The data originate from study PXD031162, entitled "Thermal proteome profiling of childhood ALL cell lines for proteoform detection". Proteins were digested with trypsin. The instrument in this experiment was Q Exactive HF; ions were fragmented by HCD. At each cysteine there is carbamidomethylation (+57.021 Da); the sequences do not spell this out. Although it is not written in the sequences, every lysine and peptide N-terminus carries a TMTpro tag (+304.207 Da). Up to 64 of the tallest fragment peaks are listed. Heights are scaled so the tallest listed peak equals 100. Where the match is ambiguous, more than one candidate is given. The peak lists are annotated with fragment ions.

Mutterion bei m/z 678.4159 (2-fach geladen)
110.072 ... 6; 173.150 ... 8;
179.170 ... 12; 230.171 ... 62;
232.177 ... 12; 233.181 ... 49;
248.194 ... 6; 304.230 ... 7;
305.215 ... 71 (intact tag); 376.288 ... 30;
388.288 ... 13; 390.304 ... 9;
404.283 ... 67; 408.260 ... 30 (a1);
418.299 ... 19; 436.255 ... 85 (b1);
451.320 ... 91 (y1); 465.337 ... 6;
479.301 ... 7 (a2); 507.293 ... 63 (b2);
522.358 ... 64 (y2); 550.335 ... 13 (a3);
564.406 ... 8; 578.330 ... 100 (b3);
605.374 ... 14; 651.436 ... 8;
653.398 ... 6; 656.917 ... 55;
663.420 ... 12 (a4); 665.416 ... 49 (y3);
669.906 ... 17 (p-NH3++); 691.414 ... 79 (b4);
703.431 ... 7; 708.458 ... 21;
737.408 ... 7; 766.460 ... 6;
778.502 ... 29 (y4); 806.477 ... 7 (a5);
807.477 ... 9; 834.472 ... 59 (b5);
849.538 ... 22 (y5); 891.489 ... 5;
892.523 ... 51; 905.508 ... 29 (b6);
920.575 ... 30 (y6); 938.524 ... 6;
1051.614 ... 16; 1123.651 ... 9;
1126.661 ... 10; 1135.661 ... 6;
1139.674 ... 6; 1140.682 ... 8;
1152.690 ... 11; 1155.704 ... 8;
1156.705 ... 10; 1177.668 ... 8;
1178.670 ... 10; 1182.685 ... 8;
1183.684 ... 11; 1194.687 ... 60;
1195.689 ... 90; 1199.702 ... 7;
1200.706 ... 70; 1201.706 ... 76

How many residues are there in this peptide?
7 residues.

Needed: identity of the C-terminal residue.
Lysine, written K.

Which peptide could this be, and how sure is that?
MAALE(+14.02)AK
Match confidence: 90%
Alternative assignments: -